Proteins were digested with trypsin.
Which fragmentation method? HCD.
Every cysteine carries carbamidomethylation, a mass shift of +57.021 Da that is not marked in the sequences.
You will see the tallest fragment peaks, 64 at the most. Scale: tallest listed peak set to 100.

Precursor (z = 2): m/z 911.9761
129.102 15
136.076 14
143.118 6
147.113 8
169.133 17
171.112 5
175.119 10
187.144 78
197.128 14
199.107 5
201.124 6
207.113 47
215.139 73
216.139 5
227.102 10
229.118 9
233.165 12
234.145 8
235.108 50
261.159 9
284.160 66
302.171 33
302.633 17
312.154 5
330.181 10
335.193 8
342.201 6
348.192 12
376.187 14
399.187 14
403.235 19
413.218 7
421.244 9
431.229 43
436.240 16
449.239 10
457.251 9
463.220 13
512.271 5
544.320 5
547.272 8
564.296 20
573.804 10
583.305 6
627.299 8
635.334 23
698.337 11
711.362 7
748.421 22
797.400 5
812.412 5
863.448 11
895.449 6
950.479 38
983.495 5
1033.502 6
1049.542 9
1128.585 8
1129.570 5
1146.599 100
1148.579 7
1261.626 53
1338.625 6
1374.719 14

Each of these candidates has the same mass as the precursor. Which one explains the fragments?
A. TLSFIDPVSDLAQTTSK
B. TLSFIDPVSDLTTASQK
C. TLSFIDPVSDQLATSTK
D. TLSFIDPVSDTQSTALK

Candidate A, TLSFIDPVSDLAQTTSK.

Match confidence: 99%
Fragment ions: 147.113: y1+ +K, 234.145: y2+ +S, 335.193: y3+ +T, 436.240: y4+ +T, 564.296: y5+ +Q, 635.334: y6+ +A, 748.421: y7+ +L, 863.448: y8+ +D, 950.479: y9+ +S, 1049.542: y10+ +V, 1146.599: y11+ +P, 573.804: y11++, 1261.626: y12+ +D, 1374.719: y13+ +I, 215.139: b2+ +TL, 302.171: b3+ +S, 449.239: b4+ +F, 129.102: y1-H2O+, 547.272: y5-NH3+, 1128.585: y11-H2O+, 1129.570: y11-NH3+, 197.128: b2-H2O+, 284.160: b3-H2O+, 431.229: b4-H2O+, 187.144: a2+, 421.244: a4+, 201.124: internal-LS, 207.113: internal-SF-CO, 229.118: internal-ID, 233.165: internal-FI-CO, 235.108: internal-SF, 261.159: internal-FI, 312.154: internal-DPV, 330.181: internal-LSF-H2O, 348.192: internal-LSF, 376.187: internal-FID, 399.187: internal-DPVS, 463.220: internal-SFID, 512.271: internal-PVSDL, 583.305: internal-PVSDLA